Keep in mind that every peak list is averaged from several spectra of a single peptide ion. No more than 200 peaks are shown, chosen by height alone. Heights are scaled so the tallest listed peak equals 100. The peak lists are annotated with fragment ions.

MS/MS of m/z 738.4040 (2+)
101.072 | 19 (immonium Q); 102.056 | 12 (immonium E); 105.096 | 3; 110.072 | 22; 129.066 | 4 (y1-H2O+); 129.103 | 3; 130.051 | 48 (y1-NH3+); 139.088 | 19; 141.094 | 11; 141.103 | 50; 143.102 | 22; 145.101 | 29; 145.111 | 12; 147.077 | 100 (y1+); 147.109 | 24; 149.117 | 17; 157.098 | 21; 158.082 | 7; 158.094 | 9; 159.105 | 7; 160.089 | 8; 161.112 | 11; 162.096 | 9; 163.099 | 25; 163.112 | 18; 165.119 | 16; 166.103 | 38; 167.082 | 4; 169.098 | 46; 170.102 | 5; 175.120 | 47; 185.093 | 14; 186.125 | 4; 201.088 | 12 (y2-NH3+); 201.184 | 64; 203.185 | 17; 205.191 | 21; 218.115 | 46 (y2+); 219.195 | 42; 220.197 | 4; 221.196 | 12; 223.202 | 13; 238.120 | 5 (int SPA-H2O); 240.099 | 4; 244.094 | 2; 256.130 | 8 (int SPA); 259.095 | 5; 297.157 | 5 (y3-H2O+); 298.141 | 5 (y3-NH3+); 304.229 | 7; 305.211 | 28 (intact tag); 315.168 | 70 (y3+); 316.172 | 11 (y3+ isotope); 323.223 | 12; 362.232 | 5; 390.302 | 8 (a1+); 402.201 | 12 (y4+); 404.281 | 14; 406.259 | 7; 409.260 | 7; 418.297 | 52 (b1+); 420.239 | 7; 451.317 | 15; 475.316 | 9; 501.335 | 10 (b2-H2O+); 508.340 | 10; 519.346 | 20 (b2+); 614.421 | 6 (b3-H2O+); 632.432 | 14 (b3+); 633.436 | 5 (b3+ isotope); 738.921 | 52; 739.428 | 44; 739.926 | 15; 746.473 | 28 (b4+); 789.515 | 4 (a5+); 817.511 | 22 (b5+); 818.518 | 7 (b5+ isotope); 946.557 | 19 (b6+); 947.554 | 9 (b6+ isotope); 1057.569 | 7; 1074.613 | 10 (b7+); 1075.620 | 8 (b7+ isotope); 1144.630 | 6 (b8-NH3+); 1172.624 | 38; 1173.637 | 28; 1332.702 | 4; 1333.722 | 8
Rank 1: [iTRAQ8plex]-LTLNAEQSPAQ
Confidence: very strong, 99%
Modifications: an iTRAQ 8-plex tag on the N-terminus; Calculated mass: 1474.7934 Da; Explained intensity: 39%; Protein match: Cytoskeleton protein RodZ (rodZ, P27434); Location: 327-337

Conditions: The sample analysed here came from Escherichia coli. The method of fragmentation was HCD.